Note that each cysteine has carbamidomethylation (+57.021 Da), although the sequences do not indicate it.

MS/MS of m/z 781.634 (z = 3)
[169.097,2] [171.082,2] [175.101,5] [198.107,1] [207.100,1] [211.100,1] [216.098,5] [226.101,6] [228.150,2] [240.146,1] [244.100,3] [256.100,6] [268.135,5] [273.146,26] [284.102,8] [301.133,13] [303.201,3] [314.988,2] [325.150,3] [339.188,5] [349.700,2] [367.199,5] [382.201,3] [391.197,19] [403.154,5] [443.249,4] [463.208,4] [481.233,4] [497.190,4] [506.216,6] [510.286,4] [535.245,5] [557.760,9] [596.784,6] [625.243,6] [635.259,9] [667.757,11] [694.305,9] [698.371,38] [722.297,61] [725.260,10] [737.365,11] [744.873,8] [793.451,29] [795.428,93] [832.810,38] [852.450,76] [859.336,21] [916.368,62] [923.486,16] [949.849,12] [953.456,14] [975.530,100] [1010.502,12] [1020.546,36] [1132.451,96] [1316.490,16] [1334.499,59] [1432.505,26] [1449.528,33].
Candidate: NWGSSFSQDSDSQ[Deamidated]GHSEDSER (confidence 98%)
Modified residues: deamidation on Q13
Chemical formula: C93H131N29O43
Theoretical neutral mass: 2341.8956 Da
Matched intensity: 47%
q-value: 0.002
Observed mass: 2341.880 Da
Order not fixed by the main ion series: N1-W2, G3-S4, S5-F6, S7-Q8, S10-D11, S12-Q13, S19-R21
Fragment assignments:
216.098 internal SQ
284.102 b2-17
301.133 b2
391.197 y3
506.216 y4
635.259 y5
667.757 y12^2+
722.297 y6
725.260 y13^2+
832.810 y15^2+
859.336 y7
916.368 y8
949.849 y17^2+
1132.451 y10
1316.490 y12-18
1334.499 y12
1432.505 y13-17
1449.528 y13

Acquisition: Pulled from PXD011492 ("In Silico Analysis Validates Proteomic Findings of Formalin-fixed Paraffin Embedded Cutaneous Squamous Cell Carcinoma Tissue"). Taxonomy: Homo sapiens. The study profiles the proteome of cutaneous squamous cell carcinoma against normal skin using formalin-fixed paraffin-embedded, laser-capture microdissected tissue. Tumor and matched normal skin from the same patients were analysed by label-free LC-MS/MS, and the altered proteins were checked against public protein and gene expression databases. Sample details: material: skin tissue, formalin-fixed paraffin-embedded, laser-capture microdissected; clinical group: normal skin. The sample was digested using trypsin. Tandem mass spectra were obtained on LTQ Orbitrap.